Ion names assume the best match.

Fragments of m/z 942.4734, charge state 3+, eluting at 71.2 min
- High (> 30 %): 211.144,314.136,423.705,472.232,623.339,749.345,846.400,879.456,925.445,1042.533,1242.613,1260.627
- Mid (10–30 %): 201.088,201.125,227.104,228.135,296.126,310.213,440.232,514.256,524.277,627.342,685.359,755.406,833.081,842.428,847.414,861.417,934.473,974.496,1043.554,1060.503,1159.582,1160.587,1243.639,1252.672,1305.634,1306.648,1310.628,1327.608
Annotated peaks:
| m/z | ion |
|---|---|
| 472.232 | y9++ |
| 846.400 | y8 |
| 314.136 | internal-PES |
| 211.144 | internal-PI |
| 1260.627 | b12 |
| 1242.613 | b12-H2O |
| 423.705 | y8++ |
| 1042.533 | y10 |
| 749.345 | y7 |
| 925.445 | y9-H2O |
| 1252.672 | y12 |
| 227.104 | internal-PE |
| 296.126 | internal-PES-H2O |
| 310.213 | internal-PIV |
| 1160.587 | b11 iso1 |
| 514.256 | b5 |
| 627.342 | b6 |
| 1159.582 | b11 |
| 524.277 | internal-PESPI |
| 201.088 | b2 |
| 755.406 | b7 |
| 685.359 | y7-CH4SO |
| 842.428 | b8 |
Proposed sequence: EAEALLQSM[+15.9949]GLTPESPIVPPPM[+15.9949]SPSSK [0.85]
Calculated mass: 2824.3874 Da; Precursor mass error: +3.9 ppm; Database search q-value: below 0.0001; Measured neutral mass: 2824.398 Da

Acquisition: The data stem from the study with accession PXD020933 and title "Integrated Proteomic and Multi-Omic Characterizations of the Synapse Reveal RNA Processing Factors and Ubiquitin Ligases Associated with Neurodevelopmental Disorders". The study's record names Homo sapiens and Mus musculus. Sample details: strain: hiPSC-derived induced neurons; material: induced neurons; time: 3 weeks; extract: postsynaptic density fraction. Digestion protease: trypsin. Spectra were acquired by HCD fragmentation; the instrument was Q Exactive.